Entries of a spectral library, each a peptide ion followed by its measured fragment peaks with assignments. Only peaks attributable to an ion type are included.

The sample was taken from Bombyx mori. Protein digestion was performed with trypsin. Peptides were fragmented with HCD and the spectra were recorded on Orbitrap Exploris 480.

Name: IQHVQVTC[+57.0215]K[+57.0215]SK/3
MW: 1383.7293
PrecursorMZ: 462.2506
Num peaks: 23
147.1130 28 y_1
225.1221 19 b_2-NH3
234.1451 18 y_2
242.1510 14 b_2
290.1466 9 y_4++
303.6719 23 b_5++
340.6745 10 y_5++
365.1937 37 int(QHV)
379.2091 50 b_3
419.2618 34 y_3
478.2790 25 b_4
493.2529 9 int(QHVQ)
572.3037 23 y_9++
579.2919 63 y_4
606.3367 38 b_5
627.3254 22 y_10-H2O++
627.8239 24 y_10-H2O++ isotope
662.3344 8 y_5-H2O
680.3405 100 y_5
779.4087 36 y_6
890.4445 22 y_7-NH3
907.4661 34 y_7
1006.5322 23 y_8
Match probability: 90%